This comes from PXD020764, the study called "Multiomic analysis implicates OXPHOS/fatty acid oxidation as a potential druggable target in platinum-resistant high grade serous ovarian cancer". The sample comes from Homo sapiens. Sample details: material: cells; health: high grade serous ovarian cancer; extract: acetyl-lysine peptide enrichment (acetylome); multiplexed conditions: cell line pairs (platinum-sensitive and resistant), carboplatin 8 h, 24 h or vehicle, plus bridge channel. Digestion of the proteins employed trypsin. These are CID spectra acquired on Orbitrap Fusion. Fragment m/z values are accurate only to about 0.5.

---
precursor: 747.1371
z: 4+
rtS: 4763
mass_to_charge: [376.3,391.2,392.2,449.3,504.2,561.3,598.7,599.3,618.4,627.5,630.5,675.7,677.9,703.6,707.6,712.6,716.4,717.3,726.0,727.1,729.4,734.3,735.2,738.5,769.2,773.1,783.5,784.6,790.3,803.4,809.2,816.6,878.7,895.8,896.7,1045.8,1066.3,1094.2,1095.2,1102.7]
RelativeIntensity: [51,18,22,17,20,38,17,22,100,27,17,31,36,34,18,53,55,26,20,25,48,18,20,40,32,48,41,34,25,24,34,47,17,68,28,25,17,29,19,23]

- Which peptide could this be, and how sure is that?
  (tmt)-QIAAK(ac)IGGDAGTSLNSNDYGYGGQK(tmt) [very strong, 99%]

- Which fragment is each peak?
  376.3 is y1+; 504.2 is y2+; 561.3 is y3+; 618.4 is y4+; 391.2 is y5++; 716.4 is y11++; 773.1 is y12++; 816.6 is y13++; 895.8 is y15++; 1045.8 is y19++; 783.5 is b5+; 392.2 is b5++; 449.3 is b6++; 627.5 is b11++; 677.9 is b12++; 878.7 is b16++; 712.6 is b13-H2O++; 1094.2 is b20-H2O++